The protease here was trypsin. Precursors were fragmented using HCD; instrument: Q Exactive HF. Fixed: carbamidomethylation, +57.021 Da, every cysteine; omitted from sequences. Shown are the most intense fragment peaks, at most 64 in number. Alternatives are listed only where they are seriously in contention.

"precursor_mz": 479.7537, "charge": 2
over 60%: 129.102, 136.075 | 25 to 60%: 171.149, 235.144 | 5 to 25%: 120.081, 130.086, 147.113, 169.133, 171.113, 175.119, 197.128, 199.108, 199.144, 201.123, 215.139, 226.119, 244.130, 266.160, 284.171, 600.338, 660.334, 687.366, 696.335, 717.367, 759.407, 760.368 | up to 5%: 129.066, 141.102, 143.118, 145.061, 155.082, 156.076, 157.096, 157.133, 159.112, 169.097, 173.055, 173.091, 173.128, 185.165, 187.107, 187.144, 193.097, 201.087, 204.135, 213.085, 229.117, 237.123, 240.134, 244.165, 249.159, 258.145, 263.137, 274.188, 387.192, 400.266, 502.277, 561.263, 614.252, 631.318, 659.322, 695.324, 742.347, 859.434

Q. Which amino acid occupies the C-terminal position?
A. K, that is, lysine.

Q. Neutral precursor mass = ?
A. The expression (m/z − 1.00728) × 2 evaluates to 957.493 Da.

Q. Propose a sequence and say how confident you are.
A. {"VVEEAFHK": 0.99}

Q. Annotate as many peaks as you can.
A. F immonium at 120.08, y1-H2O at 129.10, y1-NH3 at 130.09, y1 at 147.11, a2 at 171.15, b2 at 199.14, y2-H2O at 266.16, y2 at 284.17, y4 at 502.28, y5 at 631.32, y6-H2O at 742.35, y6 at 760.37, y7 at 859.43

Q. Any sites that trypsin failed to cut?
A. No missed sites.

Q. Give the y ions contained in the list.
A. y1, y2, y4, y5, y6 and y7.

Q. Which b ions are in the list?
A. b2.